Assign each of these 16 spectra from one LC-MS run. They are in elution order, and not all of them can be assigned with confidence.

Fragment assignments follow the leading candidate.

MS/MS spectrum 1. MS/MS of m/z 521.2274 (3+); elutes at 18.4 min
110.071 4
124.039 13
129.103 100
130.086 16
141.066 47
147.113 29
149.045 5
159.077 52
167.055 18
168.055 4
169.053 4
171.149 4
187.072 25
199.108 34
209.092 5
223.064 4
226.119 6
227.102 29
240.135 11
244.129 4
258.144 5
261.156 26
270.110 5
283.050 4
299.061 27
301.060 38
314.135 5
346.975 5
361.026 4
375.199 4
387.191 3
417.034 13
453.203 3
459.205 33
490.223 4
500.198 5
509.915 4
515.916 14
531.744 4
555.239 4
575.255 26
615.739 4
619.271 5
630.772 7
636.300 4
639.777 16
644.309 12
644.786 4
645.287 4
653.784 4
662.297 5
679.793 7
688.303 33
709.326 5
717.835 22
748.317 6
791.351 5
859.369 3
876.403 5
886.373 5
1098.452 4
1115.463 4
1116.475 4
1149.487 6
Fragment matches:
y1	147.113
y2	261.156
y3	375.199
y4	490.223
y5	619.271
y6	748.317
y7	876.403
y9++	531.744
y10	1149.487
y10++	575.255
y11++	639.777
y12++	688.303
y12+++	459.205
b2	187.072
b5	500.198
y1-H2O	129.103
y1-NH3	130.086
y2-NH3	244.129
y7-NH3	859.369
y11-H2O++	630.772
y12-NH3++	679.793
a2	159.077
internal PES	314.135
ID: GEPESGEKEEN(deam)NNK - 0.85; alternatively GEPESGEKEENN(deam)NK - 0.15

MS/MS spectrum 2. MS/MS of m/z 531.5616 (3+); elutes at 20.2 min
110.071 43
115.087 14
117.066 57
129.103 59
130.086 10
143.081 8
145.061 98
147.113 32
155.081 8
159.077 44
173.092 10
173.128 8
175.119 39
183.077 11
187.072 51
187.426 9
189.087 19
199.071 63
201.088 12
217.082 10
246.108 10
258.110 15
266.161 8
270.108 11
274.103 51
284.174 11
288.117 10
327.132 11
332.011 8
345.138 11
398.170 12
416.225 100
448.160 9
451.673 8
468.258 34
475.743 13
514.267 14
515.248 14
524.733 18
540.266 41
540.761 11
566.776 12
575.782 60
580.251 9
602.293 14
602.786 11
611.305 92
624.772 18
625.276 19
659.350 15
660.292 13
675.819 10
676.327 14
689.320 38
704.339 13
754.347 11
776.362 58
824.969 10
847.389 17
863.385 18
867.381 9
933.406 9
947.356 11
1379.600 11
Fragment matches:
y1	147.113
y2	284.174
y4	468.258
y9++	524.733
y11++	624.772
y12++	660.292
b2	145.061
b3	274.103
b4	345.138
y1-H2O	129.103
y1-NH3	130.086
y2-H2O	266.161
y9-H3PO4++	475.743
y10-H3PO4++	540.266
y10-H2O++	580.251
y11-H3PO4++	575.782
y12-H3PO4++	611.305
y13-H3PO4++	675.819
y14-H3PO4++	704.339
b4-H2O	327.132
b5-H2O	398.170
a2	117.066
a3	246.108
internal AA-CO	115.087
internal AA	143.081
internal GE-CO	159.077
internal EA-CO	173.092
internal EA-H2O	183.077
internal GE	187.072
internal EA	201.088
internal GEA	258.110
immonium H	110.071
y11++ isotope	625.276
ID: SGEAAEGEARS(ph)PSHK - 0.90

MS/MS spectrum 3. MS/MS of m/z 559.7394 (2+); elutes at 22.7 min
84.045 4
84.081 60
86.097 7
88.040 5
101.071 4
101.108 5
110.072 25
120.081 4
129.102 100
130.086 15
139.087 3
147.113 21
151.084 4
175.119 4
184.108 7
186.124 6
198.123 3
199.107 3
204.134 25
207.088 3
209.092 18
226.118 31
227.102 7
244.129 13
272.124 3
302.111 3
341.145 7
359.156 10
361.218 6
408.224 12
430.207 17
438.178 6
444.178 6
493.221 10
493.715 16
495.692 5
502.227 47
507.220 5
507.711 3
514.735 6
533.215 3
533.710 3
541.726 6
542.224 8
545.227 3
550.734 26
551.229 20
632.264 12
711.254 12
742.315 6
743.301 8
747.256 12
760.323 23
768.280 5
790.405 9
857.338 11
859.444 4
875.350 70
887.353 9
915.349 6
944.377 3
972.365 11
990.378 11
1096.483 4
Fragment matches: no assignments
ID: no reliable match

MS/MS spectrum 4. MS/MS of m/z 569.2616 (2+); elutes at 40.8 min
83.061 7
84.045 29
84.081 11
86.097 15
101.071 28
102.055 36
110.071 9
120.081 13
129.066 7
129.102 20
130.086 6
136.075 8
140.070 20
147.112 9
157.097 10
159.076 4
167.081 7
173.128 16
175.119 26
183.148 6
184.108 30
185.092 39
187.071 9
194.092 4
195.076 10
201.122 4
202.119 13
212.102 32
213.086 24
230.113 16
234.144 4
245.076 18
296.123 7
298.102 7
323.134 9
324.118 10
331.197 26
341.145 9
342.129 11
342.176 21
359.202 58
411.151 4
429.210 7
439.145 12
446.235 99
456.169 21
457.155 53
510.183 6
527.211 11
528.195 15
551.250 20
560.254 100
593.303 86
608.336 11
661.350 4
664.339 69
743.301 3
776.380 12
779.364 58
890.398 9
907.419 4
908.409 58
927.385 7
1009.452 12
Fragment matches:
y1	175.119
y3	359.202
y4	446.235
y5	593.303
y6	664.339
y7	779.364
y8	908.409
y9	1009.452
b2	230.113
y3-NH3	342.176
y4-NH3	429.210
y8-H2O	890.398
b2-H2O	212.102
b2-NH3	213.086
b3-H2O	341.145
b3-NH3	342.129
b4-H2O	456.169
b4-NH3	457.155
b5-H2O	527.211
b5-NH3	528.195
a1	101.071
a2	202.119
precursor-H2O++	560.254
internal SP-CO	157.097
internal N(deam)A-CO	159.076
internal SP-H2O	167.081
internal SP	185.092
internal N(deam)A	187.071
internal EN(deam)	245.076
immonium E-H2O	84.045
immonium E	102.055
immonium F	120.081
ID: QTEN(deam)AFSPSR - 0.99

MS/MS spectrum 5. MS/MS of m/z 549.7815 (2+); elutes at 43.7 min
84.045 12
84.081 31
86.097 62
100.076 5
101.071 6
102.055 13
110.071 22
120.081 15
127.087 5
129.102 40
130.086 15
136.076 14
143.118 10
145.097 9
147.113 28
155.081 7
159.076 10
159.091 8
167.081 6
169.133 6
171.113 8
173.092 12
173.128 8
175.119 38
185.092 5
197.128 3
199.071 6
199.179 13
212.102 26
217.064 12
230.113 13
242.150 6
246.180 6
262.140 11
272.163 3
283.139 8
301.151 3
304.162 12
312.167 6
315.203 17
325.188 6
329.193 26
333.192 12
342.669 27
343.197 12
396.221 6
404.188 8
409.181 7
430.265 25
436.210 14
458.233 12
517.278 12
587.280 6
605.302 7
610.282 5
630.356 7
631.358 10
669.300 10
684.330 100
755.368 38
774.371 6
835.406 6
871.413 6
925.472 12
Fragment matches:
y1	175.119
y3	329.193
y4	458.233
y5	587.280
y6	684.330
y6++	342.669
y7	755.368
y9	925.472
b2	173.092
b3	230.113
b4	343.197
y3-NH3	312.167
b2-H2O	155.081
b3-H2O	212.102
b4-H2O	325.188
b5-H2O	396.221
a2	145.097
a4	315.203
internal GL-CO	143.118
internal TG	159.076
internal GL	171.113
internal GLA	242.150
internal TGL	272.163
immonium E-H2O	84.045
immonium L/I	86.097
immonium E	102.055
ID: ATGLAPEEPGR with an M+1 precursor - 0.90

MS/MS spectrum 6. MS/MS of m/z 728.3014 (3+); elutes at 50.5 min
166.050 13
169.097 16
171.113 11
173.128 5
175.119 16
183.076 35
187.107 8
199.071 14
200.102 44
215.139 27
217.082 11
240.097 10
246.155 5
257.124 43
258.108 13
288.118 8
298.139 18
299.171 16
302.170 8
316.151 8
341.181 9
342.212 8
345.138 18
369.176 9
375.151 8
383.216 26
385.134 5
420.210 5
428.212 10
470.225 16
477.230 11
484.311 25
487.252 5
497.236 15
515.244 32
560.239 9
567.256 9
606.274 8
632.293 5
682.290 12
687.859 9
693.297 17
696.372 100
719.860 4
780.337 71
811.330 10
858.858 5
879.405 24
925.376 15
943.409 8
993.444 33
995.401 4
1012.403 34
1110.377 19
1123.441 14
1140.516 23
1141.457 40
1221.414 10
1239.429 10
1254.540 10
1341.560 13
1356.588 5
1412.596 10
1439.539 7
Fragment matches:
y1	175.119
y2	246.155
y3	383.216
y9	1110.377
y10	1239.429
y12	1439.539
b2	200.102
b3	257.124
y5-H3PO4	567.256
y6-H3PO4	682.290
y7-H3PO4	811.330
y8-H3PO4	925.376
y9-H3PO4	1012.403
y10-H3PO4	1141.457
y10-H2O	1221.414
y11-H3PO4	1254.540
y12-H3PO4	1341.560
y13-H3PO4	1412.596
y18-H3PO4++	943.409
b2-NH3	183.076
b3-NH3	240.097
internal SEA	288.118
internal QGL	299.171
internal SSEA	375.151
ID: AQGLSSEASIESNEDS(ph)DHAR - 0.98

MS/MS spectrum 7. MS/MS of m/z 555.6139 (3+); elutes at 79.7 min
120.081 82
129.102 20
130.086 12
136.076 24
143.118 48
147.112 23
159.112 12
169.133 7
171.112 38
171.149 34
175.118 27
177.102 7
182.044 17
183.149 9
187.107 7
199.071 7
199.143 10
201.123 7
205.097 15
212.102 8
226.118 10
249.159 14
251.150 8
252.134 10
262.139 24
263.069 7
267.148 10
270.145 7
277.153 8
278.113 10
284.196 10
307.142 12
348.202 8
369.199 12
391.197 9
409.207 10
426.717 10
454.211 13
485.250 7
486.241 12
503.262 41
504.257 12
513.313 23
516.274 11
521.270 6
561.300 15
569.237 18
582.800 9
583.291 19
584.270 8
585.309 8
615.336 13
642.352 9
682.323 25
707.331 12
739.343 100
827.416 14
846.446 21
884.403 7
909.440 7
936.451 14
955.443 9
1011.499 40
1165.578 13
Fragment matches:
y1	147.112
y4	521.270
y6	707.331
b2	171.112
b3	284.196
b5	561.300
y1-H2O	129.102
y1-NH3	130.086
y2-NH3	201.123
y4-H2O	503.262
y4-H2O++	252.134
y13-NH3++	739.343
a2	143.118
internal PAT	270.145
internal IYN	391.197
immonium Y	136.076
ID: AVIYNPATQADW(ox)TAK - 0.70

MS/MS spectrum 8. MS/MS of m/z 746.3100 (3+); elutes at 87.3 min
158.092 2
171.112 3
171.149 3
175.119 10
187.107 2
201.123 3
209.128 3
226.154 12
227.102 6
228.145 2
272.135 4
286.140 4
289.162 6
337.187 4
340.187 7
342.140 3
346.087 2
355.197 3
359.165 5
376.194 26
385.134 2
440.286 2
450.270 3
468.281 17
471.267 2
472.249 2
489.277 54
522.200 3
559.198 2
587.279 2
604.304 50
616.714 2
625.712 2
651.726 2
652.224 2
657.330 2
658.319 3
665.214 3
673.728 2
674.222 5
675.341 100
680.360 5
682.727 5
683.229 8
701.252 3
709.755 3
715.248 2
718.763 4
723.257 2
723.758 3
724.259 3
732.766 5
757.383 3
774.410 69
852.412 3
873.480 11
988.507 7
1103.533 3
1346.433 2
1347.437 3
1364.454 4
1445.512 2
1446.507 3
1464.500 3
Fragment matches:
y1	175.119
y2	289.162
y3	376.194
y4	489.277
y5	604.304
y6	675.341
y7	774.410
y8	873.480
y9	988.507
y10	1103.533
b2	226.154
b3	355.197
b4	468.281
b6	680.360
b12	1364.454
b12++	682.727
y1-NH3	158.092
y2-NH3	272.135
y3-NH3	359.165
y4-H2O	471.267
y4-NH3	472.249
y5-NH3	587.279
y6-H2O	657.330
y6-NH3	658.319
y7-NH3	757.383
b2-NH3	209.128
b3-H2O	337.187
b4-H2O	450.270
b12-H2O	1346.433
b13-H2O	1445.512
b13-H2O++	723.257
a4	440.286
internal VA	171.112
internal IS	201.123
internal PE	227.102
internal VAD	286.140
internal PEL	340.187
internal DDD	346.087
b12++ isotope	683.229
b13-H2O++ isotope	723.758
b13-H2O++ 2nd isotope	724.259
b12-H2O isotope	1347.437
b13-H2O isotope	1446.507
ID: KPELPDGDNDDDVVADISNR with an iron(III) ion in place of three protons (+52.911 Da); the site is not settled - 0.90

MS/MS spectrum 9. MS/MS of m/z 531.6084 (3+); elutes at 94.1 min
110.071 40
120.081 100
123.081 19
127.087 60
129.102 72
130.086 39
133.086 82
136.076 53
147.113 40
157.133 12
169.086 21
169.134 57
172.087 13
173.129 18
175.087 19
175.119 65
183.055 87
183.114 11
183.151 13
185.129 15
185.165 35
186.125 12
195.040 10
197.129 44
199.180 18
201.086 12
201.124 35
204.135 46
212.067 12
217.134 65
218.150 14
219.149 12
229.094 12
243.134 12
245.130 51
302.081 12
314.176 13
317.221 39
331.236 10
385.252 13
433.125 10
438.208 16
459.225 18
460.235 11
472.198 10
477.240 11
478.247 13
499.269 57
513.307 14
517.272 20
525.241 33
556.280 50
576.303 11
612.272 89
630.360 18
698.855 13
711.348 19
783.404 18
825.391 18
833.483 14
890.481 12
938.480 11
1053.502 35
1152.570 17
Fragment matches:
y1	147.113
y2	204.135
y4	438.208
y5	525.241
y6	612.272
y7	711.348
y8	825.391
y9	938.480
y10	1053.502
y11	1152.570
y13++	698.855
b2	197.129
y1-H2O	129.102
y1-NH3	130.086
y2-H2O	186.125
a2	169.134
internal PFVD	459.225
internal PPFVD	556.280
immonium H	110.071
immonium F	120.081
ID: VPPFVDLNVSSHD(-h2o)GK - 0.75; alternatively VPPFVDLNVSS(-h2o)HDGK - 0.10

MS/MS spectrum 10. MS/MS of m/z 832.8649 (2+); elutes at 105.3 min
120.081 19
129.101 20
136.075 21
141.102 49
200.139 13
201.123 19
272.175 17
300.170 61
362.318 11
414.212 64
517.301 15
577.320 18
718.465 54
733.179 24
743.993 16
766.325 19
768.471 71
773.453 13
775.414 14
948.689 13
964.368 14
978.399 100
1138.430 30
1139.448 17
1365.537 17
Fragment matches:
y6	766.325
y8	978.399
y9	1138.430
b2	300.170
b3	414.212
y1-H2O	129.101
a2	272.175
ID: LWNLC(cam)PDNME(me)AC(cam)K - 0.35

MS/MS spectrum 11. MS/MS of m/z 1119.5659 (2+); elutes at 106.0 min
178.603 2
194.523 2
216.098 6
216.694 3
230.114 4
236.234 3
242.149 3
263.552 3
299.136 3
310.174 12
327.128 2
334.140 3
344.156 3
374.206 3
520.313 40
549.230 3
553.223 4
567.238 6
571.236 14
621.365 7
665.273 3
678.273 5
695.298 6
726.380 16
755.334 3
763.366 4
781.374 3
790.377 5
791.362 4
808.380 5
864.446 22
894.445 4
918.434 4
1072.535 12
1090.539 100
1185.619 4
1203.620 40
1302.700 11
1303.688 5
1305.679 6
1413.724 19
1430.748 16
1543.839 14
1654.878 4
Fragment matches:
y4	520.313
y5	621.365
y8	864.446
y10	1090.539
y11	1203.620
y12	1302.700
y13	1430.748
y14	1543.839
b5	567.238
b6	695.298
b7	808.380
y10-H2O	1072.535
y11-H2O	1185.619
y15-NH3	1654.878
b3-H2O	334.140
b5-H2O	549.230
b6-NH3	678.273
b7-H2O	790.377
b7-NH3	791.362
b8-H2O	918.434
internal TN	216.098
internal TQ	230.114
internal QI	242.149
internal NTQ	344.156
internal P(ox)IF	374.206
internal PEGGET	571.236
ID: YSTNTQIQVLPEGGETP(ox)IFK - 0.25

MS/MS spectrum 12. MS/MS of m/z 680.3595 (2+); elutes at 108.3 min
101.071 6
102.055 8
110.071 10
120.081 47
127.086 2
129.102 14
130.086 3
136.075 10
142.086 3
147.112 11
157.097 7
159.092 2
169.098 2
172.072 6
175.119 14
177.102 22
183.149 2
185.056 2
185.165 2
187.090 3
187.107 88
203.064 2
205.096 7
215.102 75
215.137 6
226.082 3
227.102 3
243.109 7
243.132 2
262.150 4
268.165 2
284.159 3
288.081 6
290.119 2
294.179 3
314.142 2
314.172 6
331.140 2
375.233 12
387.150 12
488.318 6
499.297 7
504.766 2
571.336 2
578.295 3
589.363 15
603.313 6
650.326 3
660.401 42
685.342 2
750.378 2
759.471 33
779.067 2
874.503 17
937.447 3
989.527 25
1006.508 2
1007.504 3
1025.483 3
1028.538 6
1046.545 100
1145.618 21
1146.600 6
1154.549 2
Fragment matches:
y1	175.119
y2	262.150
y3	375.233
y4	488.318
y5	589.363
y6	660.401
y7	759.471
y8	874.503
y9	989.527
y10	1046.545
y11	1145.618
b2	215.102
b3	314.172
y10-H2O	1028.538
a2	187.107
internal VG-CO	129.102
internal VG	157.097
internal TI	215.137
internal GN(deam)D	288.081
internal VGN(deam)D	387.150
ID: DVVGN(deam)DVATILSR - 0.99

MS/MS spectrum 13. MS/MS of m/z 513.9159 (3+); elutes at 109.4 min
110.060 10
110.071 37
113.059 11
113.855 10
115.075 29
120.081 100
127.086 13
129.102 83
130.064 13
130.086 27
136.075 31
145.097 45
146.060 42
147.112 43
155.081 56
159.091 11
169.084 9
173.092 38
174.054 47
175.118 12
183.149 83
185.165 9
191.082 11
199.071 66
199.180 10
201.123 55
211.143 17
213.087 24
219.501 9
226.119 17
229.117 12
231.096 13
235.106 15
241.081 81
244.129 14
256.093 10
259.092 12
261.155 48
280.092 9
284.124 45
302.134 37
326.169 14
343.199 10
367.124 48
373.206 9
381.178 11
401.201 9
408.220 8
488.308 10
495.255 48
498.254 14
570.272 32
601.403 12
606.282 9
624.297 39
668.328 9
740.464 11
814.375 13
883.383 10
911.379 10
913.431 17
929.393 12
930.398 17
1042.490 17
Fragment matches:
y1	147.112
y2	261.155
y3	408.220
y4	495.255
y5	624.297
y7	929.393
y8	1042.490
y9++	570.272
b2	173.092
b3	302.134
b4	401.201
b5	498.254
y1-H2O	129.102
y1-NH3	130.086
y2-NH3	244.129
y5-H2O	606.282
y7-H2O	911.379
b2-H2O	155.081
b3-H2O	284.124
a2	145.097
a4	373.206
internal EVP	326.169
immonium F	120.081
immonium W	159.091
ID: ATEVPLSW(diox)ESFNK - 0.90

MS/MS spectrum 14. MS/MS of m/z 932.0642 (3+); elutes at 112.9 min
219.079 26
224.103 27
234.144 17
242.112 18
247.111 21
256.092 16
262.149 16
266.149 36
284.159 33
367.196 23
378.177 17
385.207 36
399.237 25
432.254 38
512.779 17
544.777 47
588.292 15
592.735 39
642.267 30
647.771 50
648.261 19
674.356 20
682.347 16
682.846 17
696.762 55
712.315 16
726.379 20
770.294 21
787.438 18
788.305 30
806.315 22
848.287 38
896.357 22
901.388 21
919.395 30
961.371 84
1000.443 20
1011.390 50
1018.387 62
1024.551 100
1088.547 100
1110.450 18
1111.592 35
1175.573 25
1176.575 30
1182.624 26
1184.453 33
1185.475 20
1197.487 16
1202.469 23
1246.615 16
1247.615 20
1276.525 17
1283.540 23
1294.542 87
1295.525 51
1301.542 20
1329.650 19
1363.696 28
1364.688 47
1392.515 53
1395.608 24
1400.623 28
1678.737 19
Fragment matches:
y2	234.144
y6	712.315
y12	1392.515
y12++	696.762
b9	806.315
b10	919.395
y8-H3PO4	896.357
y9-H3PO4	1011.390
y10-H3PO4	1110.450
y11-H3PO4	1197.487
y12-H3PO4	1294.542
y12-H3PO4++	647.771
y16-H3PO4	1678.737
b3-H2O	256.092
b9-H2O	788.305
b10-H2O	901.388
internal VPS-H2O	266.149
internal VPS	284.159
internal PSVT	385.207
ID: DSASDTASAIVPSVTPSVDS(ph)DDESFSK - 0.75; alternatively DSASDTASAIVPSVTPSVDSDDES(ph)FSK - 0.10

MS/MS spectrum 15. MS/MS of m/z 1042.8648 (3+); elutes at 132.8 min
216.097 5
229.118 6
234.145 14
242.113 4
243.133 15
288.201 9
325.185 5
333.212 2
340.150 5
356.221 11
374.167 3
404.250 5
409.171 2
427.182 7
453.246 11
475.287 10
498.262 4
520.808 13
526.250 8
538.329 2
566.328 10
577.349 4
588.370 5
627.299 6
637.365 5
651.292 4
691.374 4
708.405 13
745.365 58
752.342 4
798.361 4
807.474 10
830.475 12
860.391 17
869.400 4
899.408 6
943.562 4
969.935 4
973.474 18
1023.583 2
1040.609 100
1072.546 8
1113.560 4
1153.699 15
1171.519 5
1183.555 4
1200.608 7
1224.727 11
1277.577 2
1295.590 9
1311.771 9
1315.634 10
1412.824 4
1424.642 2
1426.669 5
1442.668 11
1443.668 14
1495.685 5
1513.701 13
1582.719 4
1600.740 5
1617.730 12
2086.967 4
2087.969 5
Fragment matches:
y2	234.145
y3	333.212
y4	404.250
y5	475.287
y6	588.370
y8	830.475
y9	943.562
y10	1040.609
y10++	520.808
y11	1153.699
y11++	577.349
y12	1224.727
y13	1311.771
y14	1412.824
b2	229.118
b11	1295.590
b12	1442.668
b13	1513.701
b14	1600.740
b19	2086.967
y10-NH3	1023.583
b3-H2O	340.150
b4-H2O	427.182
b5-H2O	526.250
b6-H2O	627.299
b11-H2O	1277.577
b12-H2O	1424.642
b13-H2O	1495.685
b14-H2O	1582.719
b16-H2O++	899.408
internal NT	216.097
internal PIN	325.185
internal ASNT	374.167
internal PINQ	453.246
internal PINQI	566.328
internal PINQIA	637.365
internal PEHC(pam)I	651.292
internal PEHC(pam)IF	798.361
b12 isotope	1443.668
b19 isotope	2087.969
ID: EVESVTPEHC(pam)IFASNTSALPINQIAAVSK - 0.70

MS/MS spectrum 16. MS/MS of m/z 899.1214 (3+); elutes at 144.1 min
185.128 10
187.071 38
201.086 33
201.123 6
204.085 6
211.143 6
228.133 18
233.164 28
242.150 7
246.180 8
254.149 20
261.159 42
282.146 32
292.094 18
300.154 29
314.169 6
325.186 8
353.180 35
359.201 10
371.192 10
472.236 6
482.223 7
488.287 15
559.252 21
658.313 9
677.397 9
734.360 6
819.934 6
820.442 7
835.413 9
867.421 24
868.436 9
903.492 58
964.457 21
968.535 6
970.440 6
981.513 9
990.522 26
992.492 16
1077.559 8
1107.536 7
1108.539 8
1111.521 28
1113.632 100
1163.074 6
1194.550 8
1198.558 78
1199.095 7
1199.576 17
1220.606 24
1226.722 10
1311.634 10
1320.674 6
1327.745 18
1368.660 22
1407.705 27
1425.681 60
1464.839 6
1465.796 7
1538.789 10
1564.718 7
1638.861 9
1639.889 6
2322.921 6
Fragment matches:
y2	246.180
y6	677.397
y8	903.492
y10	1113.632
y11	1226.722
y12	1327.745
y14	1638.861
y14++	819.934
y17++	990.522
y20++	1163.074
b2	187.071
b3	300.154
b4	371.192
y17-H2O++	981.513
b3-H2O	282.146
b4-H2O	353.180
b5-H2O	482.223
b14-H2O	1564.718
internal GLA	242.150
internal LAE	314.169
internal PEGFQ	559.252
internal PEGFQV	658.313
y14++ isotope	820.442
ID: EGLAESEPMIC(pam)HTLPLPEGFQVVK - 0.75

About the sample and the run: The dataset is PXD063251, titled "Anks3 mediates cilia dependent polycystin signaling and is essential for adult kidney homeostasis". The sample derives from Mus musculus. Anti-Anks3 immunoprecipitation with Protein G magnetic beads; SDS-PAGE, 75 kDa band excised, in-gel reduction, alkylation and trypsin digestion; nanoACQUITY C18 nanoLC, Orbitrap HCD MS/MS, label-free quantitation, triplicate injections. Sample details: strain: Pkd1 flox/flox; Pax8rtTA; TetOCre; material: primary kidney cell culture; extract: anti-Anks3 immunoprecipitate, 75 kDa gel band. The digest was prepared with trypsin. Instrument | Q Exactive Plus.